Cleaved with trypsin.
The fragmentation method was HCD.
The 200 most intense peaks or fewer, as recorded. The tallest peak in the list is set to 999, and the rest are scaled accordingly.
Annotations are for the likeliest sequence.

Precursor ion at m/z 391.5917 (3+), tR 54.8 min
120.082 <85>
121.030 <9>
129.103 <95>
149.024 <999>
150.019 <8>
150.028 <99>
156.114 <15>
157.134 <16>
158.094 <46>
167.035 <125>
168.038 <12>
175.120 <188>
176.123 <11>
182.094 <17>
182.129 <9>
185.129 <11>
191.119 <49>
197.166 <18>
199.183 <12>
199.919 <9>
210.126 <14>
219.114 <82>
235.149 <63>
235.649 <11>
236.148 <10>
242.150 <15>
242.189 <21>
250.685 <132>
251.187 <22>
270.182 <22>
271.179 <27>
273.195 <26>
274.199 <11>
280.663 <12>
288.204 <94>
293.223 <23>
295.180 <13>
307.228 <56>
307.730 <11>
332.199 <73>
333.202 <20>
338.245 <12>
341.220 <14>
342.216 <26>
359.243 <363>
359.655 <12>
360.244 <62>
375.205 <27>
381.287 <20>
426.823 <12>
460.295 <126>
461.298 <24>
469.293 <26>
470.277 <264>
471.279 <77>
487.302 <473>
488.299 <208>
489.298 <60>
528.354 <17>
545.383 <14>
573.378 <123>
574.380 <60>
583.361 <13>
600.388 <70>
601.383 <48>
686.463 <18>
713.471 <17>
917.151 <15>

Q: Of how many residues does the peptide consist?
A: It contains 10 residues.

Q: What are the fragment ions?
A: 175.120: y1, 288.204: y2, 359.243: y3, 487.302: y4, 600.388: y5, 713.471: y6, 242.189: b2, 460.295: b4, 573.378: b5, 686.463: b6, 158.094: y1-NH3, 271.179: y2-NH3, 342.216: y3-NH3, 469.293: y4-H2O, 470.277: y4-NH3, 583.361: y5-NH3, 545.383: a5, 157.134: int AL-CO, 185.129: int AL, 191.119: int AF-CO, 219.114: int AF, 242.150: int LQ, 332.199: int AFL, 120.082: imm(F), 176.123: y1 iso1, 333.202: int AFL iso1, 360.244: y3 iso1, 461.298: b4 iso1, 471.279: y4-NH3 iso1, 574.380: b5 iso1

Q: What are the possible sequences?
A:
1) LKAFLLQALR - 0.99

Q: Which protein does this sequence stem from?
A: LisH domain-containing protein ARMC9 (ARMC9, Q7Z3E5), residues 332 to 341.